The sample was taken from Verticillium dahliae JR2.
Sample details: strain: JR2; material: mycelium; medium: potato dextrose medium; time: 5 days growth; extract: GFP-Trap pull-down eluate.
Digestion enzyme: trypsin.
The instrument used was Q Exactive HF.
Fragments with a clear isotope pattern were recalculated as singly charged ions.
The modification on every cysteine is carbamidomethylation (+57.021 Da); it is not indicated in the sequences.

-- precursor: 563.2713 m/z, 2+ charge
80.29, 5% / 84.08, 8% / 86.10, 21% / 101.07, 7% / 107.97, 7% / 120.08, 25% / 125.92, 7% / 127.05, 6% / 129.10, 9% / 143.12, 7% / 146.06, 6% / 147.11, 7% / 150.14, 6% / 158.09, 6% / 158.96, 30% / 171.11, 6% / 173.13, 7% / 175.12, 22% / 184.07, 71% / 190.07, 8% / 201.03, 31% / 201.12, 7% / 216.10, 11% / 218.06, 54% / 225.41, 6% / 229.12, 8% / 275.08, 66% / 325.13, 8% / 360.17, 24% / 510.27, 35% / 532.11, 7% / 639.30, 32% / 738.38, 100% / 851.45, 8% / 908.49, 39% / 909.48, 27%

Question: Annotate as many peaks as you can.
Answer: [(175.12, "y1"), (510.27, "y4"), (639.30, "y5"), (738.38, "y6"), (851.45, "y7"), (908.49, "y8"), (218.06, "b2"), (275.08, "b3"), (158.09, "y1-NH3"), (190.07, "a2"), (143.12, "int. GI-CO"), (171.11, "int. GI"), (86.10, "imm. L/I")]

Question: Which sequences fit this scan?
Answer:
- GCGIVEYATR (0.99)

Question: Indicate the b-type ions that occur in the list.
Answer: b2 and b3.

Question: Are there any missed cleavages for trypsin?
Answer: There are none.